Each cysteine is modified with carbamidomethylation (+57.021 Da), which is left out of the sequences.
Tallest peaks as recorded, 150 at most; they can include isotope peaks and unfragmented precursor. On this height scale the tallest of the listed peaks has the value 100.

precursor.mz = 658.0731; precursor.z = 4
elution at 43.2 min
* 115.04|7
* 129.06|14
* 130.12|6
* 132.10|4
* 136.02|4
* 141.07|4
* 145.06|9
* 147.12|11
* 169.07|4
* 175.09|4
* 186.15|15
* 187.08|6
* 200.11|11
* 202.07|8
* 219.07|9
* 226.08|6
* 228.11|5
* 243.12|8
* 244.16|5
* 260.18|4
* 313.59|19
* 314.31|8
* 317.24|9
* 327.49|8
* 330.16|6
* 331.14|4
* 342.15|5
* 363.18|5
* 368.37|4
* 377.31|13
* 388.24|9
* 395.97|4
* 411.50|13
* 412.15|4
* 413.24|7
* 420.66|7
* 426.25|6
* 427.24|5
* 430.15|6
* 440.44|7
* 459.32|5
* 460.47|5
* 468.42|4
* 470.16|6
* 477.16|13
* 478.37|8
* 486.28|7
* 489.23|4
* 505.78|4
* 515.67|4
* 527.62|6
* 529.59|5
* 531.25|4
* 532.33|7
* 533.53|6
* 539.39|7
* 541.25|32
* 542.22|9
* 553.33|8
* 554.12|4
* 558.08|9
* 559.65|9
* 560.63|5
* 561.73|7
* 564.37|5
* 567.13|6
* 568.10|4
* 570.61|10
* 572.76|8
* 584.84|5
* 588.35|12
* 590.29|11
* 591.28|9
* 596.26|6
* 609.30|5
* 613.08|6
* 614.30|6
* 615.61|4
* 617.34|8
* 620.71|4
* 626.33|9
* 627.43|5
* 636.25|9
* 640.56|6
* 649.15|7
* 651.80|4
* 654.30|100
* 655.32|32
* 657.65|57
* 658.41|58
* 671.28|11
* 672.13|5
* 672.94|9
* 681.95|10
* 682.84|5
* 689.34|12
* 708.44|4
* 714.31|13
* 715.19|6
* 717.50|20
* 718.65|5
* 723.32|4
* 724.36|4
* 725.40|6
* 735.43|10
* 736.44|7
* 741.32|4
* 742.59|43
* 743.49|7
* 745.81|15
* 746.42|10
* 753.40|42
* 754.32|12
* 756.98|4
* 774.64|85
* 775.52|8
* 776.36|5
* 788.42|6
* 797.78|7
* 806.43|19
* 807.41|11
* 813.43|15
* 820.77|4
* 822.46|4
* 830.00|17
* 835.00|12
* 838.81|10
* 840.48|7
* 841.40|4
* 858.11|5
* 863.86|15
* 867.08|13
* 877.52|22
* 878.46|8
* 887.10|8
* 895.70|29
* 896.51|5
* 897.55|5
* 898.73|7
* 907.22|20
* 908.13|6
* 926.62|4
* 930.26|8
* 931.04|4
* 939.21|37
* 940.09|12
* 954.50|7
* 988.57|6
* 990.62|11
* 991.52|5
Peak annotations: [(147.12, "y1"), (260.18, "y2"), (317.24, "y3"), (388.24, "y4"), (459.32, "y5"), (588.35, "y6"), (735.43, "y7"), (806.43, "y8"), (877.52, "y9"), (990.62, "y10"), (717.50, "y14^2"), (745.81, "y15^2"), (774.64, "y16^2"), (867.08, "y18^2"), (895.70, "y19^2"), (939.21, "y20^2"), (342.15, "b3"), (413.24, "b4"), (470.16, "b5"), (541.25, "b6"), (654.30, "b7"), (753.40, "b8"), (377.31, "b8^2"), (840.48, "b9"), (954.50, "b11"), (788.42, "y8-H2O"), (542.22, "b6 iso1"), (655.32, "b7 iso1"), (754.32, "b8 iso1"), (807.41, "y8 iso1"), (841.40, "b9 iso1"), (878.46, "y9 iso1"), (991.52, "y10 iso1")]
Suggested sequence: M[Oxidation]GHAGAIVSGGQGGAEDKIAAM[Oxidation]EAAGIK (0.99)
Modifications: oxidation on M1 and oxidation on M22
Formula: C108H181N33O39S2
Precursor mass error: -0.1 ppm
Bond coverage: 22 of 27
Measured neutral mass: 2628.263 Da
Order not fixed by the main ion series: M1-H3, A15-K18

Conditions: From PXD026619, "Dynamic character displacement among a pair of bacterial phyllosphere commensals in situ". The study covers Rhizobium sp. Leaf68 and Sphingomonas sp. Leaf257. Proteins were cut into peptides with trypsin. MS instrument: Orbitrap Fusion | fragmentation: HCD. Expect fragment mass errors of up to 0.5 m/z.